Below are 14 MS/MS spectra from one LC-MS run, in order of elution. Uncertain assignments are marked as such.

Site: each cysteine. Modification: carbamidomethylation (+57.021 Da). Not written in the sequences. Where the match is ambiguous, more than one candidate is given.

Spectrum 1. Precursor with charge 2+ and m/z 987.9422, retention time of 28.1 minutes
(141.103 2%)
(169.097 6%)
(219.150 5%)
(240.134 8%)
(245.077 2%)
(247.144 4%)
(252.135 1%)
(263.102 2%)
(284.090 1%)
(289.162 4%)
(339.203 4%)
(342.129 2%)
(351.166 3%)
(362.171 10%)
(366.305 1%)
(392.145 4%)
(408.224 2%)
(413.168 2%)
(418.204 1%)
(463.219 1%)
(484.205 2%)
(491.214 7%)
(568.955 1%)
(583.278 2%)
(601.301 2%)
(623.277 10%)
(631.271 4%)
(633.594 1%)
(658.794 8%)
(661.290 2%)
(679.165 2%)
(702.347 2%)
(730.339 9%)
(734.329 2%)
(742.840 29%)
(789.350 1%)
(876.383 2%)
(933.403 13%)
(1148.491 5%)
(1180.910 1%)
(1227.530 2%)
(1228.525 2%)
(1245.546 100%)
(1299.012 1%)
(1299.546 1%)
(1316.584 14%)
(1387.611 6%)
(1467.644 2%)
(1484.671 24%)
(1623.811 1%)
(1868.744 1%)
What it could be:
1. VFDEPAAPSQGSQNEEGGR: 0.99
Calculated mass: 1973.8715 Da | Error: -0.8 ppm | Residues whose order the peaks leave open: V1-F2, S9-Q10, N14-E15, G17-R19
Identified fragments: y3 at 289.162; y4 at 418.204; y6 at 661.290; y7 at 789.350; y8 at 876.383; y9 at 933.403; y11 at 1148.491; y12 at 1245.546; y12++ at 623.277; y13 at 1316.584; y13++ at 658.794; y14 at 1387.611; y15 at 1484.671; y15++ at 742.840; b2 at 247.144; b3 at 362.171; b4 at 491.214; b7 at 730.339; y12-H2O at 1227.530; y12-NH3 at 1228.525; y13-NH3 at 1299.546; y15-NH3 at 1467.644; y15-NH3++ at 734.329; a2 at 219.150; a4 at 463.219; a7 at 702.347; PA-CO internal at 141.103; PA internal at 169.097; PAA internal at 240.134; DE internal at 245.077; FD internal at 263.102; DEP internal at 342.129; FDE internal at 392.145; DEPA internal at 413.168

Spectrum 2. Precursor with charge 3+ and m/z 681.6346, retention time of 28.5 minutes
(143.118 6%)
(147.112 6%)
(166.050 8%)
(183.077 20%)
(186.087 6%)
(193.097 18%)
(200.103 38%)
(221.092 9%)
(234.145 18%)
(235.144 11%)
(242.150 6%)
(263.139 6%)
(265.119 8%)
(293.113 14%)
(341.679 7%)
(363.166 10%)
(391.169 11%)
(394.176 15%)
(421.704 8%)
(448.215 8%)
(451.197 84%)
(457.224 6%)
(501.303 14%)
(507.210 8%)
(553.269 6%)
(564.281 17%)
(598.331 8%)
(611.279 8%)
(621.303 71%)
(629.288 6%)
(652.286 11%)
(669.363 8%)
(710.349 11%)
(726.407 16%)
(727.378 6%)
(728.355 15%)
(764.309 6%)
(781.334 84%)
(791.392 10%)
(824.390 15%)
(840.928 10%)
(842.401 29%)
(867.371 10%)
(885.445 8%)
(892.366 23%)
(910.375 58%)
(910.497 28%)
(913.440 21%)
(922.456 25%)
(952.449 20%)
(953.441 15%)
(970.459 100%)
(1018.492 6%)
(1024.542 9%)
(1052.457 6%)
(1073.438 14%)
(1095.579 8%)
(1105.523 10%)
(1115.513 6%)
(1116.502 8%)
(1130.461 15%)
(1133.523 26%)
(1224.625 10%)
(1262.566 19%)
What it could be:
1. EDVREVNAGYECGIGCSK: 0.99
Calculated mass: 2041.8833 Da | Error: -0.7 ppm | Residues whose order the peaks leave open: E1-E5
Identified fragments: y1 at 147.112; y2 at 234.145; y3 at 394.176; y4 at 451.197; y5 at 564.281; y6 at 621.303; y7 at 781.334; y7++ at 391.169; y8 at 910.375; y9 at 1073.438; y10 at 1130.461; b5 at 629.288; b6 at 728.355; b7 at 842.401; b7++ at 421.704; b8 at 913.440; b8++ at 457.224; b9 at 970.459; b10 at 1133.523; b11 at 1262.566; y7-NH3 at 764.309; y8-H2O at 892.366; b5-H2O at 611.279; b6-H2O at 710.349; b7-H2O at 824.390; b8-H2O++ at 448.215; b9-H2O at 952.449; b9-NH3 at 953.441; b10-H2O at 1115.513; b10-NH3 at 1116.502; a8 at 885.445; a10 at 1105.523; NA internal at 186.087; GY-CO internal at 193.097; GY internal at 221.092; YE-CO internal at 265.119; YE internal at 293.113
Likely interfering peptide: AQYVEDIEANPSPQPEKK, 3+, precursor 681.67. Ions: b2 at 200.103; b3 at 363.166; y4 at 501.303; y8 at 910.497; y9 at 1024.542; y10 at 1095.579; y11 at 1224.625

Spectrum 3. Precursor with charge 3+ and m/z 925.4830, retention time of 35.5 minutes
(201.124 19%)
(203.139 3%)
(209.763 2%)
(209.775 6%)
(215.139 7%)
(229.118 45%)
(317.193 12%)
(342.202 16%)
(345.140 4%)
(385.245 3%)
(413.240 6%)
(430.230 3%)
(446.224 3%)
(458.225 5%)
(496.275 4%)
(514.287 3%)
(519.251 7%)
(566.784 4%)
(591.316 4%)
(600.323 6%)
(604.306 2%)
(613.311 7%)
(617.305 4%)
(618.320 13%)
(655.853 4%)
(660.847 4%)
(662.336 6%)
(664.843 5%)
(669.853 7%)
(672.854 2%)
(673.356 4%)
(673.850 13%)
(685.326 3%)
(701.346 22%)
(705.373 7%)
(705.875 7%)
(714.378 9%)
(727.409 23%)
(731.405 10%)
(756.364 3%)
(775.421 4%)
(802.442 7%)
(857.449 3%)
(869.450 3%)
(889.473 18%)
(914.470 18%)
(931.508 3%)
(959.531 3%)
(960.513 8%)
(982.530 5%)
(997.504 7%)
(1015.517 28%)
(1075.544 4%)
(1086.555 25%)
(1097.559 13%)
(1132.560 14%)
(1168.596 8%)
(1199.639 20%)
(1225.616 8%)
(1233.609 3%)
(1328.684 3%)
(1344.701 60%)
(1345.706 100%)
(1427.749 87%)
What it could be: unassigned

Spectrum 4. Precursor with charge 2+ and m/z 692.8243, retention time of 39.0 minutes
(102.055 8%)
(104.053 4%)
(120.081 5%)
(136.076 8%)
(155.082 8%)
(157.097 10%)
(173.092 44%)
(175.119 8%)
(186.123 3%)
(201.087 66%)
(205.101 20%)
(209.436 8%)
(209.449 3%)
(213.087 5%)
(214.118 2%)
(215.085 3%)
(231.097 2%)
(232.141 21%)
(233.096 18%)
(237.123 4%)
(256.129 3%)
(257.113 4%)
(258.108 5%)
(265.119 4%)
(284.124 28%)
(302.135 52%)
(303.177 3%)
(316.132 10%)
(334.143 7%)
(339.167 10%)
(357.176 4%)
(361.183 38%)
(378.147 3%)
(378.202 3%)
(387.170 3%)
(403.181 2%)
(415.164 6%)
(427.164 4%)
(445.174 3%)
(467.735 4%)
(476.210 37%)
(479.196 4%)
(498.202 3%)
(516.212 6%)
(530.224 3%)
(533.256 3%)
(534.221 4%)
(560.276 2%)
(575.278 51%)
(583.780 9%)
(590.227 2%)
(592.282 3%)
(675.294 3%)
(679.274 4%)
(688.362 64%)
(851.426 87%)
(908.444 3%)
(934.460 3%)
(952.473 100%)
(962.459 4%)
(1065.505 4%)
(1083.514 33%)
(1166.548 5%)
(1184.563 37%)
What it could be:
1. AETMTYLVDEGR: 0.99
Calculated mass: 1383.6340 Da | Error: +0.0 ppm | Residues whose order the peaks leave open: A1-E2
Identified fragments: y1 at 175.119; y2 at 232.141; y3 at 361.183; y4 at 476.210; y5 at 575.278; y6 at 688.362; y7 at 851.426; y8 at 952.473; y9 at 1083.514; y10 at 1184.563; b2 at 201.087; b3 at 302.135; b5 at 534.221; y8-H2O at 934.460; y8-H2O++ at 467.735; y9-H2O at 1065.505; y9-H2O++ at 533.256; y10-H2O at 1166.548; y10-H2O++ at 583.780; b3-H2O at 284.124; b4-H2O at 415.164; b5-H2O at 516.212; b6-H2O at 679.274; a2 at 173.092; TM-CO internal at 205.101; ET-H2O internal at 213.087; TM-H2O internal at 215.085; ET internal at 231.097; TM internal at 233.096; TY-CO internal at 237.123; TY internal at 265.119; TMT-H2O internal at 316.132; TMT internal at 334.143; TYL internal at 378.202; immonium E at 102.055; immonium M at 104.053; immonium Y at 136.076

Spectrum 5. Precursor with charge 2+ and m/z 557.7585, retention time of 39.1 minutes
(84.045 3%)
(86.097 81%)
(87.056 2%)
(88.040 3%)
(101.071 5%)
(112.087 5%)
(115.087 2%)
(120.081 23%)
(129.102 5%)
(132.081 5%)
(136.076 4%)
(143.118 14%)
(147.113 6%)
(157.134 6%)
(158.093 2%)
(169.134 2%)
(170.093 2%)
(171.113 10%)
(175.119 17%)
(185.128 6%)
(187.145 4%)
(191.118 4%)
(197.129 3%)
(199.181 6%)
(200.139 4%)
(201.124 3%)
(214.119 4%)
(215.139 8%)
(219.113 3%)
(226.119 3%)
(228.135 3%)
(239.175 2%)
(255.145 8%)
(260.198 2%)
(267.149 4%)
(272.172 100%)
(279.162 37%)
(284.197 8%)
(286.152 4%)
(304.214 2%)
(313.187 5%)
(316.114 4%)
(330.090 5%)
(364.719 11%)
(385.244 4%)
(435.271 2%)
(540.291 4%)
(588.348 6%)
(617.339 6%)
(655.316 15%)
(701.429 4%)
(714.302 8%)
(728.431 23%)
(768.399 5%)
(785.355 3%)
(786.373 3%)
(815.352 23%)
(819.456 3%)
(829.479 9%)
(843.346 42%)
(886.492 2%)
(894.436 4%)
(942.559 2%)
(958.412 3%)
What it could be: no reliable match

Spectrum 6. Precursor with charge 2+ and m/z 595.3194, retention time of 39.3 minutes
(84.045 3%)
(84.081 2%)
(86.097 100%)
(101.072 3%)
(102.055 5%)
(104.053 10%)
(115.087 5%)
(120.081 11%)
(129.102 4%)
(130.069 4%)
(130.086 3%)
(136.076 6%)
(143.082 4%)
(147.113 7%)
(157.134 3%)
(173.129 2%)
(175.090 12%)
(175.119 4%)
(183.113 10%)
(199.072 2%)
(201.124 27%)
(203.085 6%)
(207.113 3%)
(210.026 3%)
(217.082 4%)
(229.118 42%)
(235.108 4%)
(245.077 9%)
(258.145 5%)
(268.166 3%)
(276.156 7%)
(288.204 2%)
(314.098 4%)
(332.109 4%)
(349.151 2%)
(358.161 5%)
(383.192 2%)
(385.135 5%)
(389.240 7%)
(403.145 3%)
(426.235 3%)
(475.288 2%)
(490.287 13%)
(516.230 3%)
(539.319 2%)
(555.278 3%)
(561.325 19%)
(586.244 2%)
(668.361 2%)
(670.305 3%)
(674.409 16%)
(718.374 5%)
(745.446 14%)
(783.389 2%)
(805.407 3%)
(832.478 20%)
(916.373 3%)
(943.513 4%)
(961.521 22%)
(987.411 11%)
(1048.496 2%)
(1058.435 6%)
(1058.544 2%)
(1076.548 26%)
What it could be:
1. IDESALATIEK: 0.99
Calculated mass: 1188.6238 Da | Error: +0.4 ppm | Residues whose order the peaks leave open: none
Identified fragments: y1 at 147.113; y2 at 276.156; y3 at 389.240; y4 at 490.287; y5 at 561.325; y6 at 674.409; y7 at 745.446; y8 at 832.478; y9 at 961.521; y10 at 1076.548; b2 at 229.118; b3 at 358.161; b5 at 516.230; y1-H2O at 129.102; y1-NH3 at 130.086; y2-H2O at 258.145; y9-H2O at 943.513; y10-H2O at 1058.544; b8-H2O at 783.389; a2 at 201.124; ES-H2O internal at 199.072; ES internal at 217.082; DE internal at 245.077; DES-H2O internal at 314.098; DES internal at 332.109; DESA internal at 403.145; immonium E-H2O at 84.045; immonium K-NH3 at 84.081; immonium L/I at 86.097; immonium E at 102.055

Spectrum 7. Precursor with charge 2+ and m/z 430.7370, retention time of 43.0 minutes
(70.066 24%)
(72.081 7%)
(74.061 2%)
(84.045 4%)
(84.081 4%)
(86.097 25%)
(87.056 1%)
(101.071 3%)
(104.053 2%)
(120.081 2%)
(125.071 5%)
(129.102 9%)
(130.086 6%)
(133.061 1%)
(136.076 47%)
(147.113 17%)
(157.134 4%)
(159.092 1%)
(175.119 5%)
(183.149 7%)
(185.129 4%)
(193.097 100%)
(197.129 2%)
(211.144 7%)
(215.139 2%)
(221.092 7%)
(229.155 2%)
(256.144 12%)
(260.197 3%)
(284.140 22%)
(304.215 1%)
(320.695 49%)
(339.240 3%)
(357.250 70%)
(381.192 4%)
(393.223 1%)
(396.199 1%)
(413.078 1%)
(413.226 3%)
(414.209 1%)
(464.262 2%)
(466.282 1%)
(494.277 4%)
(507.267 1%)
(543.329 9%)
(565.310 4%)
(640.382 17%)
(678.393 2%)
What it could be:
1. GYPWPLK: 0.99
Calculated mass: 859.4592 Da | Error: +0.3 ppm | Residues whose order the peaks leave open: G1-Y2
Identified fragments: y1 at 147.113; y2 at 260.197; y3 at 357.250; y4 at 543.329; y5 at 640.382; y5++ at 320.695; b2 at 221.092; y1-H2O at 129.102; y1-NH3 at 130.086; y3-H2O at 339.240; a2 at 193.097; PL-CO internal at 183.149; PL internal at 211.144; PW-CO internal at 256.144; PW internal at 284.140; PWP internal at 381.192; PWPL internal at 494.277; immonium P at 70.066; immonium K-NH3 at 84.081; immonium L/I at 86.097; immonium Y at 136.076; immonium W at 159.092

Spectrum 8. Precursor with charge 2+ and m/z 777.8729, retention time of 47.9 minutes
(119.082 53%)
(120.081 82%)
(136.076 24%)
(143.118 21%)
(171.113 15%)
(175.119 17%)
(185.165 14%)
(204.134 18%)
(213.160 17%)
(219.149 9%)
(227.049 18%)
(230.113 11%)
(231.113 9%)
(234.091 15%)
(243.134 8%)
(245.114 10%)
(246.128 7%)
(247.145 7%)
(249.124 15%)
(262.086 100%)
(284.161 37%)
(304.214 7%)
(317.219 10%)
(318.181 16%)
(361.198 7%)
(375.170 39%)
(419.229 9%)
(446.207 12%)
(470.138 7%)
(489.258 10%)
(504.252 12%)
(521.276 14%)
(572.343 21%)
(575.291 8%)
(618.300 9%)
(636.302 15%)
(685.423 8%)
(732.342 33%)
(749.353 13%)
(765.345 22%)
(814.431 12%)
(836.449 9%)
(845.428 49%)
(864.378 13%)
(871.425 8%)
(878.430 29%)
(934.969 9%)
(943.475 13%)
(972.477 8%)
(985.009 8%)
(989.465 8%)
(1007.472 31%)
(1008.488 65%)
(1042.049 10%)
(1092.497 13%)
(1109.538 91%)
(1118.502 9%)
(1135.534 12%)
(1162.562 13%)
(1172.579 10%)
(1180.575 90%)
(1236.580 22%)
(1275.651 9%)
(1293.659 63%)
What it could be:
1. TCLATYLNEQWR: 0.99
Calculated mass: 1553.7297 Da | Error: +1.0 ppm | Residues whose order the peaks leave open: T1-C2
Identified fragments: y1 at 175.119; y2 at 361.198; y3 at 489.258; y4 at 618.300; y5 at 732.342; y6 at 845.428; y7 at 1008.488; y8 at 1109.538; y9 at 1180.575; y10 at 1293.659; b2 at 262.086; b3 at 375.170; b4 at 446.207; y9-H2O at 1162.562; y10-H2O at 1275.651; a2 at 234.091; immonium Y at 136.076
Likely interfering peptide: FYNALM[Oxidation]DAQGIDLDSSASGQGR, 3+, precursor 778.02. Ions: y5 at 504.252; y6 at 575.291; y8 at 749.353; y9 at 864.378; y11 at 1092.497

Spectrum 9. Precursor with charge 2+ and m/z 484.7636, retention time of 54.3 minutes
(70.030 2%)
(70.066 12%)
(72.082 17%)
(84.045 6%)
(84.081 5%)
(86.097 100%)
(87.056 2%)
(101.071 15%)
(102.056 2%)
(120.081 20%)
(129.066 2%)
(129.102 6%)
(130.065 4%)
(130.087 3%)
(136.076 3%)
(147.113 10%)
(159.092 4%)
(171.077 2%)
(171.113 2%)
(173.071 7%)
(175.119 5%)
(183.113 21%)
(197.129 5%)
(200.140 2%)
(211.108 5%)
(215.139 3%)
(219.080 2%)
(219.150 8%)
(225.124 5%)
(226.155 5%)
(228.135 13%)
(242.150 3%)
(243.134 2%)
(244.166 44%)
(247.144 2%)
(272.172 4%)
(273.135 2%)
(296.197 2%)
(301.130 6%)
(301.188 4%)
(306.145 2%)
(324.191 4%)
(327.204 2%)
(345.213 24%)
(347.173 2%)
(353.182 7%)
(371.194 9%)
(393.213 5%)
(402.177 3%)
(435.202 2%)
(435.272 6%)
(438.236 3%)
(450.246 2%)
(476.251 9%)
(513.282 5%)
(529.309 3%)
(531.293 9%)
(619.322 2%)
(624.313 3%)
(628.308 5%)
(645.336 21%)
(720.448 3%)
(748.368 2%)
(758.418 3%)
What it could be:
1. [Gln->pyro-Glu]-QVLNWTPK: 0.99
Calculated mass: 967.5127 Da | Error: -0.1 ppm | Residues whose order the peaks leave open: Q1-V2
Identified fragments: y1 at 147.113; y2 at 244.166; y3 at 345.213; y4 at 531.293; y5 at 645.336; y6 at 758.418; b2 at 211.108; b3 at 324.191; b4 at 438.236; b5 at 624.313; y1-H2O at 129.102; y1-NH3 at 130.087; y2-H2O at 226.155; y3-H2O at 327.204; y4-H2O at 513.282; y5-NH3 at 628.308; a1 at 84.045; a2 at 183.113; a3 at 296.197; prec-NH3++ at 476.251; LN-CO internal at 200.140; LN internal at 228.135; NW-CO internal at 273.135; NW internal at 301.130; NWT internal at 402.177; immonium P at 70.066; immonium V at 72.082; immonium K-NH3 at 84.081; immonium L/I at 86.097; immonium N at 87.056; immonium Q at 101.071; immonium W at 159.092

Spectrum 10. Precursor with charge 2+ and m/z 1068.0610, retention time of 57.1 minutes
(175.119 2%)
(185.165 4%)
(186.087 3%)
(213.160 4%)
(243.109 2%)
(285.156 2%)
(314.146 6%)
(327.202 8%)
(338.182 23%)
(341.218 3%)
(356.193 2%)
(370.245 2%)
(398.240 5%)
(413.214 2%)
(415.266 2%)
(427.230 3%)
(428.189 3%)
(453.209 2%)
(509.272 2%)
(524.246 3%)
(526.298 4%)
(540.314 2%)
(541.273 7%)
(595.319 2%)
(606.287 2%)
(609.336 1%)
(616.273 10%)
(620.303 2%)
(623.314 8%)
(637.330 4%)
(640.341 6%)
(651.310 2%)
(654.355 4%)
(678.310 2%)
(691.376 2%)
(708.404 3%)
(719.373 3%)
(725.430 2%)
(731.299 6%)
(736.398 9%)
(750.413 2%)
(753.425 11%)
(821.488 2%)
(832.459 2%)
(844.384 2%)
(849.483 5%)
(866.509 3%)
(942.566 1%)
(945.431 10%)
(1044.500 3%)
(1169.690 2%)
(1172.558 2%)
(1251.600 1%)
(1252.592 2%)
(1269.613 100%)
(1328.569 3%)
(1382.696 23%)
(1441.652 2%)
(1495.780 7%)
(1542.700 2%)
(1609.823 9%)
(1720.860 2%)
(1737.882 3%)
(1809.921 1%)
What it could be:
1. IVNAQNLLPQVTIDYDYR: 0.99
Calculated mass: 2134.1059 Da | Error: +0.7 ppm | Residues whose order the peaks leave open: I1-V2
Identified fragments: y1 at 175.119; y2 at 338.182; y3 at 453.209; y4 at 616.273; y5 at 731.299; y6 at 844.384; y7 at 945.431; y8 at 1044.500; y9 at 1172.558; y10 at 1269.613; y11 at 1382.696; y12 at 1495.780; y13 at 1609.823; y14 at 1737.882; b2 at 213.160; b3 at 327.202; b4 at 398.240; b5 at 526.298; b6 at 640.341; b7 at 753.425; b8 at 866.509; y10-H2O at 1251.600; y10-NH3 at 1252.592; y14-NH3 at 1720.860; b5-NH3 at 509.272; b6-NH3 at 623.314; b7-NH3 at 736.398; b8-NH3 at 849.483; a2 at 185.165; a4 at 370.245; a7 at 725.430; NA internal at 186.087; QN internal at 243.109; VNA internal at 285.156; NAQ internal at 314.146; NLL internal at 341.218; QNL internal at 356.193; VNAQ internal at 413.214; AQNL internal at 427.230; NAQN internal at 428.189

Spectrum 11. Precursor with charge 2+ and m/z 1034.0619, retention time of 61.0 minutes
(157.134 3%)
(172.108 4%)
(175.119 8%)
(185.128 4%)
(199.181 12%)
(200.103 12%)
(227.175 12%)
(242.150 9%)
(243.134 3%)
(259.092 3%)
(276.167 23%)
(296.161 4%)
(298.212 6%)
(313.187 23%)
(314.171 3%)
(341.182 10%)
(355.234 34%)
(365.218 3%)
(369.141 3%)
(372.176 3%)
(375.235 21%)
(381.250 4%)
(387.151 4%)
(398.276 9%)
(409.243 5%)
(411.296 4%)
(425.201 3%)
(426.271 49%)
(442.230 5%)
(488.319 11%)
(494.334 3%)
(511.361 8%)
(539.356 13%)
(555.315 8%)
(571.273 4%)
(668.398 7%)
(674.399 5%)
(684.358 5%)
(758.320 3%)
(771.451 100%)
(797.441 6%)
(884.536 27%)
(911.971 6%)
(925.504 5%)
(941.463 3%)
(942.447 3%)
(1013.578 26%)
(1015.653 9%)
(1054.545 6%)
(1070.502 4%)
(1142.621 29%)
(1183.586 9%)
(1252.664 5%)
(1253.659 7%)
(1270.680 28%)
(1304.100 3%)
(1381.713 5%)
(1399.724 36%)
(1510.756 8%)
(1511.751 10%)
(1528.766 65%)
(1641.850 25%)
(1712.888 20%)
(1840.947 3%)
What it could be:
1. ILQAIEEQEELPWLVTR: 0.99
Calculated mass: 2066.1048 Da | Error: +2.1 ppm | Residues whose order the peaks leave open: none
Identified fragments: y1 at 175.119; y2 at 276.167; y3 at 375.235; y4 at 488.319; y5 at 674.399; y6 at 771.451; y7 at 884.536; y8 at 1013.578; y9 at 1142.621; y10 at 1270.680; y11 at 1399.724; y12 at 1528.766; y13 at 1641.850; y14 at 1712.888; y15 at 1840.947; b2 at 227.175; b3 at 355.234; b4 at 426.271; b5 at 539.356; b6 at 668.398; b7 at 797.441; b8 at 925.504; b9 at 1054.545; b10 at 1183.586; y10-H2O at 1252.664; y10-NH3 at 1253.659; y11-H2O at 1381.713; y12-H2O at 1510.756; y12-NH3 at 1511.751; y15-H2O++ at 911.971; b4-NH3 at 409.243; a2 at 199.181; a4 at 398.276; a5 at 511.361; AI-CO internal at 157.134; QA-CO internal at 172.108; AI internal at 185.128; QA internal at 200.103; LQ internal at 242.150; IE internal at 243.134; EE internal at 259.092; AIE-H2O internal at 296.161; LQA internal at 313.187; AIE internal at 314.171; EEQ-H2O internal at 369.141; IEE internal at 372.176; EEQ internal at 387.151; QAIE internal at 442.230

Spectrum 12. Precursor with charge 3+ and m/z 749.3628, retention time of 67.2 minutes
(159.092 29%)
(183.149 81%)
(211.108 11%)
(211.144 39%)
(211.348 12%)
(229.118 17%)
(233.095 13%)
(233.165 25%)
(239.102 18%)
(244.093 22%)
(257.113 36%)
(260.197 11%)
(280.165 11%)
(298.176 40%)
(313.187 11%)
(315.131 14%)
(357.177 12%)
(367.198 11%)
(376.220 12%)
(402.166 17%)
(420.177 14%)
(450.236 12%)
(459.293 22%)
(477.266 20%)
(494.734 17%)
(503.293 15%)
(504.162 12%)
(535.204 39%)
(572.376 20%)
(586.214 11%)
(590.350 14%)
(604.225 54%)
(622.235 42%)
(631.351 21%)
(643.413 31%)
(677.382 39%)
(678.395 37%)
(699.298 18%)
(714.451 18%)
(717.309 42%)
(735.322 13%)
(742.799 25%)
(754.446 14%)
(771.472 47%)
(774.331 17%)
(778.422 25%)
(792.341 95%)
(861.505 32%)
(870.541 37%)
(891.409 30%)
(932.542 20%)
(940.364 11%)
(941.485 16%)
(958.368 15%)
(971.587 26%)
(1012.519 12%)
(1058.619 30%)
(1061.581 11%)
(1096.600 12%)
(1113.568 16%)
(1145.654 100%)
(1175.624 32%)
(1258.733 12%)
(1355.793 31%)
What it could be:
1. EMADNPNWINEAIASITTQK: 0.90
Calculated mass: 2245.0685 Da | Error: -0.9 ppm | Residues whose order the peaks leave open: E1-W8, I13-A14, T18-K20
Identified fragments: y3 at 376.220; y4 at 477.266; y5 at 590.350; y6 at 677.382; y8 at 861.505; y9 at 932.542; y10 at 1061.581; y11 at 1175.624; b8 at 958.368; b8-H2O at 940.364; a2 at 233.095; immonium W at 159.092
Likely interfering peptide: FLEGSELNELTAYFQSGALR, 3+, precursor 749.04. Ions: y5 at 503.293; y6 at 631.351; y7 at 778.422; y8 at 941.485; y9 at 1012.519; y10 at 1113.568

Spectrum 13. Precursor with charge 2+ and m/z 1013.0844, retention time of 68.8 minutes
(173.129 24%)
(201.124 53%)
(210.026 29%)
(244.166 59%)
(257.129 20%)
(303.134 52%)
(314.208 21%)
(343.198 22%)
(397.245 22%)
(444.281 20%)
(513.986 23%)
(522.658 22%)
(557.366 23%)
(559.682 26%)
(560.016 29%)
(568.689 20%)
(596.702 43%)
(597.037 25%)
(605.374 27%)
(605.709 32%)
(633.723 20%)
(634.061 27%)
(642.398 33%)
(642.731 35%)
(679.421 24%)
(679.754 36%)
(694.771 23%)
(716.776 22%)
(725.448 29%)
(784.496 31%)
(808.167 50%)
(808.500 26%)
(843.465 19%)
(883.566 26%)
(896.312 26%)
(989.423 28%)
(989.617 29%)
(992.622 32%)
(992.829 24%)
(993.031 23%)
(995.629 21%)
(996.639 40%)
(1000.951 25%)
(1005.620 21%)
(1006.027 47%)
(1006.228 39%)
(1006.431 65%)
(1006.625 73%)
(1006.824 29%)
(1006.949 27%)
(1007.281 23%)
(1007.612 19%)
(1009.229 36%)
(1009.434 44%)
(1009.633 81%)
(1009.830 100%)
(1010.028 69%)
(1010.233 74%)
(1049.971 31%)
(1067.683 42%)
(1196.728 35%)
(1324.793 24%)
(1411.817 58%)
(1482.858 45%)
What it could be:
1. SILTQASQEALVQVLSLPK: 0.99
Calculated mass: 2024.1518 Da | Error: +1.2 ppm | Residues whose order the peaks leave open: S1-I2, T4-Q5, Q13-V14, S16-L17, P18-K19
Identified fragments: y2 at 244.166; y4 at 444.281; y5 at 557.366; y7 at 784.496; y8 at 883.566; y9 at 996.639; y10 at 1067.683; y11 at 1196.728; y12 at 1324.793; y13 at 1411.817; y14 at 1482.858; b2 at 201.124; b3 at 314.208; b4-H2O at 397.245; a2 at 173.129; LTQ internal at 343.198

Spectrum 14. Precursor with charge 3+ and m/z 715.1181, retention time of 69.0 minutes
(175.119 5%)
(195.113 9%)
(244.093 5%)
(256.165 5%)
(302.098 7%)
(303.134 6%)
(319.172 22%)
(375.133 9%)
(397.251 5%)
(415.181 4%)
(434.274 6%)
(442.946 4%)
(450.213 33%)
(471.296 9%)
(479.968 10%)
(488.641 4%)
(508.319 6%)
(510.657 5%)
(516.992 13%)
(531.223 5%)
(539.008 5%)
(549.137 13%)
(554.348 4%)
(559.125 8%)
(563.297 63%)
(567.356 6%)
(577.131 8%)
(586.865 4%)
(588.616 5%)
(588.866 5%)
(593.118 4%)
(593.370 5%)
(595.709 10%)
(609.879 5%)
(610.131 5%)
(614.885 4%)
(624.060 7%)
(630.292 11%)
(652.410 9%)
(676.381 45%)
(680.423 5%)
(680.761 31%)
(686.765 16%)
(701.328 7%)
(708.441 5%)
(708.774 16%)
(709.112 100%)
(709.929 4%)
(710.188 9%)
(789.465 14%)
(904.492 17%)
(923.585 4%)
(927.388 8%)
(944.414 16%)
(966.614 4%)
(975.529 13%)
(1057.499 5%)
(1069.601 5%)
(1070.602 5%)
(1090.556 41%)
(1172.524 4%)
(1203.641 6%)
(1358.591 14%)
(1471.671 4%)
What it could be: no reliable match

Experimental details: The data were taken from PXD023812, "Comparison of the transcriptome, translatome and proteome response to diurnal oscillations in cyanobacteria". Sample: Synechocystis sp. PCC 6803 substr. GT-I. The study asks why oscillating transcription under day-night cycles does not translate into oscillating protein levels in cyanobacteria. Synechocystis sp. PCC 6803 was grown in a turbidostat photobioreactor under an artificial sinusoidal day-night light regime and sampled at five diurnal time points in duplicate. The runs are the shotgun proteomics layer of a transcriptome, translatome and proteome comparison. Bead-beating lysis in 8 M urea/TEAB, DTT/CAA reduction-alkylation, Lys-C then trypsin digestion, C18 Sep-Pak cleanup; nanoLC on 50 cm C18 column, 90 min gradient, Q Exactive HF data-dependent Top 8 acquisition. The sample: strain: PCC 6803 substrain GT-I; material: cells; medium: BG-11; setting: turbidostat photobioreactor, artificial day-night light regime, 7% CO2. Protein digestion was performed with trypsin. Measured on Q Exactive HF (HCD).